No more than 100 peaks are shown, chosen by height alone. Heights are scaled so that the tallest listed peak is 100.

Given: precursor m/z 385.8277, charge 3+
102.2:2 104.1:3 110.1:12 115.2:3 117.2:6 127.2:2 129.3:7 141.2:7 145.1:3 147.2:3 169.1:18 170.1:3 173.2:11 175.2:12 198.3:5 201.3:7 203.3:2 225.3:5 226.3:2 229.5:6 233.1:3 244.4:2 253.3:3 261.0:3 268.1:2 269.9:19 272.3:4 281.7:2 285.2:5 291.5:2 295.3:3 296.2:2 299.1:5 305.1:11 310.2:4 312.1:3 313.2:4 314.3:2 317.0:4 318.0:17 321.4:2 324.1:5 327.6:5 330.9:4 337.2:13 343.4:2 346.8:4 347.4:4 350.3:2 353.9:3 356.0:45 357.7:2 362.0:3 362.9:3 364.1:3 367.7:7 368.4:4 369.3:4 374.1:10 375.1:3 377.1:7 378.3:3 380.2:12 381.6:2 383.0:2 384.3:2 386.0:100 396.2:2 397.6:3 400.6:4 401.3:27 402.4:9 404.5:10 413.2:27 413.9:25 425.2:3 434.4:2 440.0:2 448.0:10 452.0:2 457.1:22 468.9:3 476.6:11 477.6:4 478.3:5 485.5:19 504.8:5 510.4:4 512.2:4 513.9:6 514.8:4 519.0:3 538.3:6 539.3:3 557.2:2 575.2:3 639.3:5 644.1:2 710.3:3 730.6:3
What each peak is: y1 +R (175.2) | y3 +PE (401.3) | y3²⁺ (201.3) | y4 +H (538.3) | y6 +GD (710.3) | y6²⁺ (356.0) | y7²⁺ +D (413.2) | y8²⁺ +S (457.1) | y9²⁺ +G (485.5) | y10²⁺ +G (513.9) | b2-H2O (169.1) | b4-H2O (313.2) | y4²⁺ or y7-H2O³⁺ (269.9) | H immonium (110.1) | y3 isotope (402.4)
What it could be:
1. EGGSDGDHPER [99%]
PTMs: none | Theoretical neutral mass: 1154.4588 Da | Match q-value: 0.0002 | Source protein: 17S U2 SnRNP complex component HTATSF1 (Htatsf1, Q8BGC0) | Position in protein: 452-462 | Residues the ladder does not order: G6-D7, P9-E10

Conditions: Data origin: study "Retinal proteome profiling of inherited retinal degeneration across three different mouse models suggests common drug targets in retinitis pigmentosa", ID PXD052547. The sample was obtained from Mus musculus. The digestion used trypsin. Precursors were fragmented using HCD; instrument: Orbitrap Fusion Lumos. Fragment masses are of low resolution, good to about 0.5 m/z.